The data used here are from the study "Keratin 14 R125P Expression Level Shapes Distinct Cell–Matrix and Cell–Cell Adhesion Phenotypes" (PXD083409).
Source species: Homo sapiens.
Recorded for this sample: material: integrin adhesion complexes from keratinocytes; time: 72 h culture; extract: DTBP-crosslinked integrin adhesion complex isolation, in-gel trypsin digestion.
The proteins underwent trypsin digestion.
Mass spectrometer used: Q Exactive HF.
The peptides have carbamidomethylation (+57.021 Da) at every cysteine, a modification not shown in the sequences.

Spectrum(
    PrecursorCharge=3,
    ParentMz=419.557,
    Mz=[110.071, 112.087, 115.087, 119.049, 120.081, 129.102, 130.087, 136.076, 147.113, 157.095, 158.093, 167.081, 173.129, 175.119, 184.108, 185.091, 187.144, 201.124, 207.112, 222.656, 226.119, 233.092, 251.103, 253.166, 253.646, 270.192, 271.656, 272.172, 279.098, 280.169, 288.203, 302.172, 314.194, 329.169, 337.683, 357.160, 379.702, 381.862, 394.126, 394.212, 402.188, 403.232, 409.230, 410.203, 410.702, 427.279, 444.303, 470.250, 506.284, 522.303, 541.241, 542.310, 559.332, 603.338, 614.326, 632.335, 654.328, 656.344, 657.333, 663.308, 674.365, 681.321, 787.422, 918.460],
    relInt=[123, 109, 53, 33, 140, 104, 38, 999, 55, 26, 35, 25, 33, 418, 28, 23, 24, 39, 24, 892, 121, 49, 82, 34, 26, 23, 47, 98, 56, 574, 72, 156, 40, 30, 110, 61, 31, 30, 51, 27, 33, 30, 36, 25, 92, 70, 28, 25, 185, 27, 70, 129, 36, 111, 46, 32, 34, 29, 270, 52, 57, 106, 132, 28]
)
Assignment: IPQM(+15.99)PAPPHPR
How sure: weak, 60%
Runners-up: IPQMP(+15.99)APPHPR [very weak, 35%]
Species: Homo sapiens | Observed mass: 1255.649 Da
Peak labels (first sequence):
y1: 175.12
y2: 272.17
y3: 409.23
y4: 506.28
y4++: 253.65
y5: 603.34
y5++: 302.17
y6: 674.37
y8: 918.46
y10+++: 381.86
b6: 654.33
y1-NH3: 158.09
imm. H: 110.07
imm. R-NH3: 112.09